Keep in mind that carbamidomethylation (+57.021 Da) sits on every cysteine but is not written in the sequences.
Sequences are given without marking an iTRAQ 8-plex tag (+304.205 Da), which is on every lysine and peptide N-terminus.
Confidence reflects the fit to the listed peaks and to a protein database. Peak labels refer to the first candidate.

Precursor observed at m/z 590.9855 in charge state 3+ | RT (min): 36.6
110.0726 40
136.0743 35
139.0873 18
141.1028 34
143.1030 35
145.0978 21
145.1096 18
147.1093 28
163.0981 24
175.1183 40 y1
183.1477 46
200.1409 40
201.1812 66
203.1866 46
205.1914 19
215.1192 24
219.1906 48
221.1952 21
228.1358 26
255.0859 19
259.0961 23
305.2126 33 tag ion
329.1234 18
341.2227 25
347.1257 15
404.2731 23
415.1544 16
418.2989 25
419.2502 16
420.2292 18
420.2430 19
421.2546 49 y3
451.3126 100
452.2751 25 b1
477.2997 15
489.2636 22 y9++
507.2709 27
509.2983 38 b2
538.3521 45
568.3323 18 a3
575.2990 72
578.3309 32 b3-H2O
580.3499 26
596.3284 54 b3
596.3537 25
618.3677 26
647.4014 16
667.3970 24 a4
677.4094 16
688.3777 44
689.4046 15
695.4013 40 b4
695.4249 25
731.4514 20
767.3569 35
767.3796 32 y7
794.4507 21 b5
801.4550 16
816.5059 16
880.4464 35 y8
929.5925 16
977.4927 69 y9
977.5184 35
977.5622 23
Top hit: FGSVVPISGSDFVR (high, 99%)
Mass error: -15.4 ppm
Share of listed intensity explained: 27%
Cleavages seen: 9 of 13
Observed mass: 1769.935 Da
Residues the ladder does not order: S8-D11, F12-V13

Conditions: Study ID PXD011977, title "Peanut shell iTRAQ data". Source organism: Arachis hypogaea. Recorded for this sample: run type: fraction series; material: shell; extract: high-pH reversed-phase peptide fraction; itraq channels: mixed treatment conditions. Digested with trypsin. Spectrometer: TripleTOF 5600.